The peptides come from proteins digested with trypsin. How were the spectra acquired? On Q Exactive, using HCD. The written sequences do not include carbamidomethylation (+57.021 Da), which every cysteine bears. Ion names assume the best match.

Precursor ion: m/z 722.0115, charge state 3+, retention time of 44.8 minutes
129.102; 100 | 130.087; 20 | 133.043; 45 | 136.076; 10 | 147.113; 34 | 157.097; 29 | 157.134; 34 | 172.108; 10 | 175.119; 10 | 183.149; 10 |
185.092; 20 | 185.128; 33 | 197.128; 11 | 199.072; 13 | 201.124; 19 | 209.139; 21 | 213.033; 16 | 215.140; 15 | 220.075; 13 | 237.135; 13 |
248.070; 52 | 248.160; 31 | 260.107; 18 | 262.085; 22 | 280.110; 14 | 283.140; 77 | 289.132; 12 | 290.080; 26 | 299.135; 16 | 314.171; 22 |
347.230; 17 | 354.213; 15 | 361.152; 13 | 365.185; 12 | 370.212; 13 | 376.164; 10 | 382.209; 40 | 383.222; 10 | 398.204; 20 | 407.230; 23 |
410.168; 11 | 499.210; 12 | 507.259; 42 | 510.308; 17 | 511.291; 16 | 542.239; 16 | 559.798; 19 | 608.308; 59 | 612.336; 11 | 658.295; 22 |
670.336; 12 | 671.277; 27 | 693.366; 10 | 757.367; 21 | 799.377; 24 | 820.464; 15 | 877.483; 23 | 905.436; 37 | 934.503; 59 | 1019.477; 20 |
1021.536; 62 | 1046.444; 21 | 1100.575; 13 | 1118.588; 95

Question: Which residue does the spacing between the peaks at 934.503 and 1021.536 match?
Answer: The distance between the peaks is 87.033, which fits the residue mass of serine (S), 87.032.

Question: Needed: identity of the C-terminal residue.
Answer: It is lysine (K).

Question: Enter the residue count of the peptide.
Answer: Residues: 20.

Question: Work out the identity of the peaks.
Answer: 129.102 -> y1-H2O | 1118.588 -> y11 | 283.140 -> PGQ internal | 1021.536 -> y10 | 934.503 -> y9 | 608.308 -> y5 | 248.070 -> b2 | 133.043 -> imm(C(cam)) | 507.259 -> y4 | 382.209 -> PGQV internal | 147.113 -> y1 | 248.160 -> y2 | 877.483 -> y8 | 658.295 -> b6 | 1046.444 -> b9 | 757.367 -> b7 | 398.204 -> PSGGV internal | 130.087 -> y1-NH3 | 559.798 -> y11^2 | 347.230 -> y3 | 542.239 -> PGQVC internal | 299.135 -> PSGG internal | 511.291 -> PSGGVL internal | 820.464 -> y7 | 1100.575 -> y11-H2O | 361.152 -> TCV internal | 220.075 -> a2 | 376.164 -> b3

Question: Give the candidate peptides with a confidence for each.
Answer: {"SCKPGQVCEPSGGVLTCVTK": "very strong"}

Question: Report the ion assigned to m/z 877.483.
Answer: That peak, m/z 877.483, is y8: the last 8 residues (GVLTCVTK), charge 1+.